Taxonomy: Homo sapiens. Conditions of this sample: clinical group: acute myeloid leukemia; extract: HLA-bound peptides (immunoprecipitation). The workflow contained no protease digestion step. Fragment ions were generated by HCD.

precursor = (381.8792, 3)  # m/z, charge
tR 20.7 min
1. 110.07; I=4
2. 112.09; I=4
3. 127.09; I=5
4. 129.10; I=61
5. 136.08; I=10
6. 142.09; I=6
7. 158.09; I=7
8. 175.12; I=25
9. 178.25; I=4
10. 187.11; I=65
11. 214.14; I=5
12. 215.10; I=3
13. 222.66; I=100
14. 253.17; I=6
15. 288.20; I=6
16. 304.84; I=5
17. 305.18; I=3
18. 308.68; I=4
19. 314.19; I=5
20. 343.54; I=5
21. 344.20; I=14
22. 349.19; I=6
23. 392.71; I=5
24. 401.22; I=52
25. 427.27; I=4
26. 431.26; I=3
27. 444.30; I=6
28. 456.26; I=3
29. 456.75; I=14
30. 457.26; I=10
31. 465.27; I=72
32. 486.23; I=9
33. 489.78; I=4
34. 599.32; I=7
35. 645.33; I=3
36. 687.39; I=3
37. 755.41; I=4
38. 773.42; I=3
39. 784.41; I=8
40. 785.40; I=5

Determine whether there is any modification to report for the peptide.
No modification to report.

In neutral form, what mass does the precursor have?
The value is 1142.616 Da, the product of (m/z − 1.00728) and 3.

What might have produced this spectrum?
DVKNAGDLRR
How sure: 0.99

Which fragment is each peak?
{"immonium R-NH3": 112.09, "y1-NH3": 158.09, "y1": 175.12, "a2": 187.11, "y3-NH3(2+)": 214.14, "b2": 215.10, "y3(2+)": 222.66, "y5(2+)": 308.68, "y2-NH3": 314.19, "y9(3+)": 343.54, "y6(2+)": 344.20, "y7-NH3(2+)": 392.71, "y7(2+)": 401.22, "y3-NH3": 427.27, "y3": 444.30, "y8-H2O(2+)": 456.26, "y8-NH3(2+)": 456.75, "y8(2+)": 465.27, "y5-NH3": 599.32, "y6": 687.39, "y7-NH3": 784.41}